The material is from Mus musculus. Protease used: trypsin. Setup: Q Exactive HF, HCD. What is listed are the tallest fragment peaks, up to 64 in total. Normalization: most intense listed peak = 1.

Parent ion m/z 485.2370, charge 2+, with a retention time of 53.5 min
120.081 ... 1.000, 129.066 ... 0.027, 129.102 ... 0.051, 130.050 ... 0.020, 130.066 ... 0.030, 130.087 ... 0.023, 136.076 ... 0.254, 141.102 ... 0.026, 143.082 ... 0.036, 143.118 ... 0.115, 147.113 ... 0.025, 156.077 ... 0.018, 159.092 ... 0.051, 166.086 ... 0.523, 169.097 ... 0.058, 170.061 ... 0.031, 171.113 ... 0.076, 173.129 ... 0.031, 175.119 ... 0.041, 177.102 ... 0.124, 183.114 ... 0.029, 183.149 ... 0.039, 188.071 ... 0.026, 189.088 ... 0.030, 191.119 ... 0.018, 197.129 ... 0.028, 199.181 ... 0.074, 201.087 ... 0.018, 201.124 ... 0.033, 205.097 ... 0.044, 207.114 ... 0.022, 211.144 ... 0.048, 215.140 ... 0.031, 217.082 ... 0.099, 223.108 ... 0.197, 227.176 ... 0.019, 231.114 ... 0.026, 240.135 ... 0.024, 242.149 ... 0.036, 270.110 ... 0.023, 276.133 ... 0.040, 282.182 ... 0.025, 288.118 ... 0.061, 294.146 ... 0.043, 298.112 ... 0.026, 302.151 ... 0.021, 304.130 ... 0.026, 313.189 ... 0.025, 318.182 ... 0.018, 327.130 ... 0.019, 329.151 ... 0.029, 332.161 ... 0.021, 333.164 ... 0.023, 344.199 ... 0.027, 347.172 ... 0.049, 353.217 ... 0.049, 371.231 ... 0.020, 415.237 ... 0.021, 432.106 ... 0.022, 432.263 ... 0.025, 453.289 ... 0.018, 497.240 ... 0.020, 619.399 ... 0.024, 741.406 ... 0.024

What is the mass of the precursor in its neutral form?
Subtract 1.00728 from the m/z and multiply the result by 2: 968.459 Da.

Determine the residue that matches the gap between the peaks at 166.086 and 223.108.
The gap amounts to 57.022; the matching residue is glycine (G) at residue mass 57.021.

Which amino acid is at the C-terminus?
Phenylalanine [F].

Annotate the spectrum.
y1 166.086 | y2 223.108 | y3 294.146 | b2 143.082 | b4 347.172 | y2-H2O 205.097 | y3-H2O 276.133 | int. AG 129.066 | int. GL-CO 143.118 | int. GL 171.113 | int. LS-CO 173.129 | int. LS-H2O 183.114 | int. SE-CO 189.088 | int. EA 201.087 | int. LS 201.124 | int. SE 217.082 | int. SEA-H2O 270.110 | int. SEA 288.118 | int. FGL 318.182 | immonium F 120.081

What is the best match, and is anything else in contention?
AAFGLSEAGF (98%)